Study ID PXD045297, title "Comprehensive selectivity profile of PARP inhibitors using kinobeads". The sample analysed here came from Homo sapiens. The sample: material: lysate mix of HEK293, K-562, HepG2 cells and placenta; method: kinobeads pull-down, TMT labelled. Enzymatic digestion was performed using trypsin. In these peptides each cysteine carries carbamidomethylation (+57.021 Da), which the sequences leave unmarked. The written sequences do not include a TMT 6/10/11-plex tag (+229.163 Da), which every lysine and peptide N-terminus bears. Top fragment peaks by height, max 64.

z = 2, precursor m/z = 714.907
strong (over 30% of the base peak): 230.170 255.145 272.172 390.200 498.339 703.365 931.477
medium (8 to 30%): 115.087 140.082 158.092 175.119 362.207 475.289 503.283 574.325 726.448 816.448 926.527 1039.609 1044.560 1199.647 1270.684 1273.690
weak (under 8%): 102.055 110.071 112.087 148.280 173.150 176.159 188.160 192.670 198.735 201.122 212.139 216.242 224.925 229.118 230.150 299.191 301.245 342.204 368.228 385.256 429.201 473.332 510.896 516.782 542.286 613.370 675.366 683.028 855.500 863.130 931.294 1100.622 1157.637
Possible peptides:
1. CIAEIDLIPR - 99%
PTMs: only the fixed ones; Chemical formula: C60[13C]4H110N15[15N]O18S; Bond coverage: 9 of 9; Cleavage: one end was not made by the enzyme; Residues the ladder does not order: none
Fragment ions:
  102.055 imm E
  112.087 imm R-NH3
  158.092 y(1)-NH3
  175.119 y(1)
  201.122 ID-CO internal
  229.118 ID internal
  230.170 whole tag
  255.145 y(2)-NH3
  272.172 y(2)
  342.204 IDL internal
  362.207 a(1)
  368.228 y(3)-NH3
  385.256 y(3)
  390.200 b(1)
  429.201 AEID internal
  475.289 a(2)
  498.339 y(4)
  503.283 b(2)
  574.325 b(3)
  613.370 y(5)
  675.366 a(4)
  703.365 b(4)
  726.448 y(6)
  816.448 b(5)
  855.500 y(7)
  926.527 y(8)
  931.477 b(6)
  1039.609 y(9)
  1044.560 b(7)
  1157.637 b(8)